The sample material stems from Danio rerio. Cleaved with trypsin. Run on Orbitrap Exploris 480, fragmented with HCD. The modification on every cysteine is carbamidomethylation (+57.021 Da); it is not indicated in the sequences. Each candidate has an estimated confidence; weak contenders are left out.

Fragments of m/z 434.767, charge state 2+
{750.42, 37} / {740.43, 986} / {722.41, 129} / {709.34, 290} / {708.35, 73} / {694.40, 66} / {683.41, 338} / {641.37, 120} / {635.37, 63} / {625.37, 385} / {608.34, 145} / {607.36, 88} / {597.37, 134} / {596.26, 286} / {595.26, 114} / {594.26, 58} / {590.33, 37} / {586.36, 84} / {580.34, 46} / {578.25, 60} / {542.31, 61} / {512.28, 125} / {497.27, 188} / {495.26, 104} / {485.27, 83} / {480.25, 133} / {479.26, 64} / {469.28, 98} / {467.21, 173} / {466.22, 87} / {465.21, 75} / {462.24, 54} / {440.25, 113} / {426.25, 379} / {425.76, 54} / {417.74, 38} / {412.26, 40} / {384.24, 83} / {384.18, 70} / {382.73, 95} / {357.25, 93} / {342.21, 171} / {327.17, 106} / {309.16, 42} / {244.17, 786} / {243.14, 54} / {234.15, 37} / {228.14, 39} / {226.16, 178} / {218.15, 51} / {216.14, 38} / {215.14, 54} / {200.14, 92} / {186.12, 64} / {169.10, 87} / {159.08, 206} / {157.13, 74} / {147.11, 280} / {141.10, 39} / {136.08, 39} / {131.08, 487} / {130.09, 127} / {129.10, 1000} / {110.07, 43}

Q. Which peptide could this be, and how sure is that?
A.
1) KGPTQLPK, confident

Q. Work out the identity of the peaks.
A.
- 129.10: y(1)-18
- 740.43: y(7)
- 244.17: y(2)
- 625.37: b(6)
- 426.25: precursor-17^2
- 683.41: y(6)
- 147.11: y(1)
- 226.16: y(2)-18
- 342.21: y(6)^2
- 608.34: b(6)-17
- 597.37: a(6)
- 130.09: y(1)-17
- 512.28: b(5)
- 440.25: int. PTQL
- 327.17: int. PTQ
- 495.26: b(5)-17
- 357.25: y(3)
- 607.36: b(6)-18
- 169.10: b(2)-17
- 586.36: y(5)
- 186.12: b(2)
- 309.16: int. PTQ-18

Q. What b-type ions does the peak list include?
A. b2, b5 and b6.

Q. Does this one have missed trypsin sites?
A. Number missed: 1, directly after K1.

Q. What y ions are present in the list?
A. y1, y2, y3, y5, y6 and y7.

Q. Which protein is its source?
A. phosphoenolpyruvate carboxykinase (GTP) (pck2, Q6P3H6), residues 513 to 520.